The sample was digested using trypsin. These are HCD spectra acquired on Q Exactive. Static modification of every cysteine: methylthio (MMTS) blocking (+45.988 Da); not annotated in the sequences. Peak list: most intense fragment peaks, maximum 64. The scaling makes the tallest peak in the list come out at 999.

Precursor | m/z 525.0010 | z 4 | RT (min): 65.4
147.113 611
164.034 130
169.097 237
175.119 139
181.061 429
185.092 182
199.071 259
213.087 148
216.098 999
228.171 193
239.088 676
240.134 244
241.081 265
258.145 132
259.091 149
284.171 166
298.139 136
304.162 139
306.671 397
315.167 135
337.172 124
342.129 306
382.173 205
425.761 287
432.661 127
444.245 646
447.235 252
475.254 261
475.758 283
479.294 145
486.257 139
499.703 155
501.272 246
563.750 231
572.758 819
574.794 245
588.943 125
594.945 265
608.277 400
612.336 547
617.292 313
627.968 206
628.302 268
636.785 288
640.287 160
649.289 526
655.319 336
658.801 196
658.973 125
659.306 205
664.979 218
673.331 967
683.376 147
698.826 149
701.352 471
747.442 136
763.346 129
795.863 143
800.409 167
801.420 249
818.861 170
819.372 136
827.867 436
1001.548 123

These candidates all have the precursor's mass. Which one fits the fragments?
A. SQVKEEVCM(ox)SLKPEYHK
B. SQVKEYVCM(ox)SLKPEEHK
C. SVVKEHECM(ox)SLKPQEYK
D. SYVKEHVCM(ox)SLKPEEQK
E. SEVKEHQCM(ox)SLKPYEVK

Answer: A
b and y ions with a match: 19 for A, 8 for B, 1 for C, 3 for D and 2 for E.

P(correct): 0.99
Identified fragments: 216.098 is b2, 673.331 is y5, 147.113 is y1, 649.289 is y10 2+, 701.352 is b6, 827.867 is y13 2+, 655.319 is y5-H2O, 617.292 is y10-CH4SO 2+, 628.302 is y15 3+ 13C, 241.081 is internal-EE-H2O, 594.945 is y14 3+, 199.071 is b2-NH3, 447.235 is y3, 801.420 is y6, 501.272 is y8 2+, 574.794 is y9 2+, 240.134 is internal-KE-H2O, 627.968 is y15 3+, 228.171 is internal-VK, 818.861 is y13-H2O 2+, 800.409 is b7, 284.171 is y2, 640.287 is y10-H2O 2+, 259.091 is internal-EE, 698.826 is y11 2+, 795.863 is y13-CH4SO 2+, 486.257 is internal-VKEE, 298.139 is b3-NH3, 315.167 is b3, 258.145 is internal-KE, 763.346 is y12 2+, 337.172 is y5 2+, 1001.548 is y8